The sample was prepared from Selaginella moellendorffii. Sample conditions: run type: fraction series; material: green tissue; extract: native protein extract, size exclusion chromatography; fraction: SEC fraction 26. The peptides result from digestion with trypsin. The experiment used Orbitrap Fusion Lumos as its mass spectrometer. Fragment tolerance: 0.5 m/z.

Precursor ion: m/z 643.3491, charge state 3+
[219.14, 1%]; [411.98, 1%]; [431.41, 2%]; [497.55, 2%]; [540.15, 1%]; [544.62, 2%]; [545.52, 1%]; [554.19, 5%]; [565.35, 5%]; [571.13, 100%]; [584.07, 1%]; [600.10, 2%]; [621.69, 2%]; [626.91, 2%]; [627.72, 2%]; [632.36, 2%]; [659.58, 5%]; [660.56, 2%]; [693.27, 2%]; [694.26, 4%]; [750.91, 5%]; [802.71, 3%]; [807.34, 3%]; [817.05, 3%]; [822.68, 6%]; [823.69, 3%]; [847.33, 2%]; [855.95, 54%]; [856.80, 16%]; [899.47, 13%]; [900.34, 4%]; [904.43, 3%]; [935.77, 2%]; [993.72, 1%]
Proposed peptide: MSPLLSHLNLYDIANVK 99%
Elemental formula: C87H142N22O25S
Error: +0.9 ppm
Cleavages seen: 8 of 16
Measured neutral mass: 1927.025 Da
Order not fixed by the main ion series: S6-N9, I13-K17
Annotation: 544.62 = y5 | 659.58 = y6 | 822.68 = y7 | 694.26 = y12++ | 807.34 = y14++ | 855.95 = y15++ | 571.13 = y15+++ | 899.47 = y16++ | 993.72 = b9 | 554.19 = b10++ | 660.56 = y6 iso1 | 823.69 = y7 iso1